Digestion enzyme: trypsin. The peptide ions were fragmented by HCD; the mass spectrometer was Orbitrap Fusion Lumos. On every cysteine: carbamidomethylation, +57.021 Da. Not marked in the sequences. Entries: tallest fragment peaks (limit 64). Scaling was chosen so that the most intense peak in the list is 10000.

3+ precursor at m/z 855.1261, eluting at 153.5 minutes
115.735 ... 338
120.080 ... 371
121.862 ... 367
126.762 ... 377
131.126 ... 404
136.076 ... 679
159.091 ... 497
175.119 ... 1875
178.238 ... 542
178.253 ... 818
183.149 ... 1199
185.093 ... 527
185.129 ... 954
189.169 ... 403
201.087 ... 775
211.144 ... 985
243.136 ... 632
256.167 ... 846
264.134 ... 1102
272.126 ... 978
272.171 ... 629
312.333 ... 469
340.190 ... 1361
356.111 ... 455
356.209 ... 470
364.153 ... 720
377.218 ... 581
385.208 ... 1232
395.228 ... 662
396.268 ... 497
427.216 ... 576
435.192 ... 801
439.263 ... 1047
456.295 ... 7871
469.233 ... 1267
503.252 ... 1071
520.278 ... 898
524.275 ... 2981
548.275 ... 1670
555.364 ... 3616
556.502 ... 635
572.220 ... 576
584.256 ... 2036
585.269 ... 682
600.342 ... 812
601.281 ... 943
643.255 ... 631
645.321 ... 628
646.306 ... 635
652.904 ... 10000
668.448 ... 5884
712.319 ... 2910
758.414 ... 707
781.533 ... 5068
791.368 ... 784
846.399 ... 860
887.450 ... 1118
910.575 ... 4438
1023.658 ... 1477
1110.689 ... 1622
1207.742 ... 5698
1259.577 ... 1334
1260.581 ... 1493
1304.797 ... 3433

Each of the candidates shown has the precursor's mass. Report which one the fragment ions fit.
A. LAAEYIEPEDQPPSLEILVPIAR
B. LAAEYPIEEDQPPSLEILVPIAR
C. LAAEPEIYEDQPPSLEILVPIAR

Choice B, LAAEYPIEEDQPPSLEILVPIAR.

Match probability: 0.99
Ions assigned: {"652.904": "y12++", "456.295": "y4", "668.448": "y6", "1207.742": "y11", "781.533": "y7", "910.575": "y8", "555.364": "y5", "1304.797": "y12", "524.275": "int PPSLE", "712.319": "int PIEEDQ", "584.256": "int PIEED", "175.119": "y1", "548.275": "b5", "1110.689": "y10", "1260.581": "b11 M+1", "1023.658": "y9", "340.190": "int PIE", "1259.577": "b11", "469.233": "int PIEE", "385.208": "b4", "183.149": "int PI-CO", "887.450": "b8", "503.252": "int EYPI", "439.263": "y4-NH3", "211.144": "int PI", "272.126": "int AAE", "185.129": "b2", "520.278": "a5", "256.167": "b3", "435.192": "int AAEY", "201.087": "int AE", "364.153": "int AEY", "758.414": "b7", "136.076": "immonium Y", "395.228": "int PPSL", "243.136": "int IE", "645.321": "b6", "185.093": "int PS"}